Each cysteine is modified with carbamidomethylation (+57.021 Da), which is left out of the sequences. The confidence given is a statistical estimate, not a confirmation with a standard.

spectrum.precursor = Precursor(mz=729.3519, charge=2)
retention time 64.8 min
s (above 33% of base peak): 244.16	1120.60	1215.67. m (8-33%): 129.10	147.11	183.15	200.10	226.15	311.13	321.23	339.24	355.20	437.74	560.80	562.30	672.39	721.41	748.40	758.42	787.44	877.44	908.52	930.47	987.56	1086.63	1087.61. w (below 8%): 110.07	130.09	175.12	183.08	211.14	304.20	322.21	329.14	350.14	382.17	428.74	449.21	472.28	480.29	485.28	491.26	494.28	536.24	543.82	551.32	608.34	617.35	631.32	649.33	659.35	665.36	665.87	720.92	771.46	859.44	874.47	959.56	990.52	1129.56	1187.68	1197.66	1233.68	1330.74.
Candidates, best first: {"EAQAQGDPVACAIK": "90%"}
Modifications: only the fixed ones
Molecular formula: C60H100N18O22S
Calculated monoisotopic mass: 1456.6980 Da
Precursor error: -6.0 ppm
From protein: Ribosome quality control complex subunit NEMF (Nemf, Q8CCP0)
Protein's organism: Mus musculus
Observed mass: 1456.689 Da
Residues the ladder does not order: E1-Q3, A4-Q5, G6-D7, P8-V9, C11-I13
Peak identities: 147.11 -> y1, 491.26 -> y4, 562.30 -> y5, 758.42 -> y7, 930.47 -> y9, 1129.56 -> y11, 329.14 -> b3, 129.10 -> y1-H2O, 130.09 -> y1-NH3, 183.08 -> b2-H2O, 311.13 -> b3-H2O, 382.17 -> b4-H2O
Likely interfering peptide: KPLPDHVSIVEPK/2 at m/z 729.92, with 226.15 -> b2, 244.16 -> y2, 339.24 -> b3, 472.28 -> y4, 672.39 -> y6, 771.46 -> y7, 787.44 -> b7, 874.47 -> b8, 908.52 -> y8, 987.56 -> b9, 1086.63 -> b10, 1120.60 -> y10, 1215.67 -> b11, 1233.68 -> y11, 1330.74 -> y12

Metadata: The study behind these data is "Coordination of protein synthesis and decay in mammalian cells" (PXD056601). The specimen is from Mus musculus. Digestion: trypsin. Acquisition details: instrument Orbitrap Exploris 480, fragmentation HCD.